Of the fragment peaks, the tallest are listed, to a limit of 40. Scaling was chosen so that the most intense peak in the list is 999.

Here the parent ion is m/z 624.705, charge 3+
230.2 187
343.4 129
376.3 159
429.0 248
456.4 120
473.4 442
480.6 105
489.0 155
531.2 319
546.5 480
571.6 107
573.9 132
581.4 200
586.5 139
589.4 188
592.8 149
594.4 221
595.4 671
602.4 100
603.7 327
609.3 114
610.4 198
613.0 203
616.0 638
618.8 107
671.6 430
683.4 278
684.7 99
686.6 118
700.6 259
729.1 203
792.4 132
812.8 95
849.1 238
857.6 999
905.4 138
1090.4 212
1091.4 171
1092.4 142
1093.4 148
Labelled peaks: 376.3 [y1] | 473.4 [y2] | 586.5 [y3] | 683.4 [y4] | 671.6 [y8^2+] | 729.1 [y9^2+] | 531.2 [b3] | 595.4 [b7^2+] | 700.6 [b9^2+] | 456.4 [y2-NH3] | 618.8 [p-H2O^3+]
Top hit: [+229.1629]-ADDK[+229.1629]ATEPLPK[+229.1629]
Estimated probability: 99%
Bond coverage: 6 of 10
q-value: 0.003
Source protein: Glycine amidinotransferase, mitochondrial (GATM, P50440)

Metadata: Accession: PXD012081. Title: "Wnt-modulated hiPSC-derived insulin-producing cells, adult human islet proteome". The sample was sourced from Homo sapiens. Conditions of this sample: run type: fraction series; material: hiPSC-derived pancreatic endocrine cells and adult pancreatic islets (mixed in TMT pool); extract: basic pH reversed-phase peptide fraction. Enzyme used for proteolysis: trypsin. Run on Orbitrap Fusion, fragmented with CID. Fragment masses are of low resolution, good to about 0.5 m/z.